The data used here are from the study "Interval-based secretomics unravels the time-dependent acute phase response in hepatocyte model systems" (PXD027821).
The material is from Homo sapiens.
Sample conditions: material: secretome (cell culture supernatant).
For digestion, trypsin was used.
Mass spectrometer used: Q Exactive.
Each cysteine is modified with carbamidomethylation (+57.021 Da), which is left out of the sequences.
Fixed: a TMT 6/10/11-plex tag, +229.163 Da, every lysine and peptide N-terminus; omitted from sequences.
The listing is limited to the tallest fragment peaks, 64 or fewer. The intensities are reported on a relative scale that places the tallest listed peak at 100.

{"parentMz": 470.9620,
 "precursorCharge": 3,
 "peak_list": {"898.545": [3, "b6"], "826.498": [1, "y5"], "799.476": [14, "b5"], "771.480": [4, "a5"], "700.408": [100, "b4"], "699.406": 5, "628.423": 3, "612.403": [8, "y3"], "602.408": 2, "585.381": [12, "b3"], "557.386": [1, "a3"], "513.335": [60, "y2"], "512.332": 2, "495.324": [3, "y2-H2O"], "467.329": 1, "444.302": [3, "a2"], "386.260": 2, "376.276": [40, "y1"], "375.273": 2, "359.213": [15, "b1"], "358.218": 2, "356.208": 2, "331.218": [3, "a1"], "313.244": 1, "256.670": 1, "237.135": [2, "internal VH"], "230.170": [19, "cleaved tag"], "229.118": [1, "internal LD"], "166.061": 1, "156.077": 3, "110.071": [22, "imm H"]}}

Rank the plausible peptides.
1. ELLDVVHK (confidence 99%)

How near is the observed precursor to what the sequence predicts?
The expected m/z is 470.9622, making the error -0.4 ppm.

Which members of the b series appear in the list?
b1, b3, b4, b5 and b6.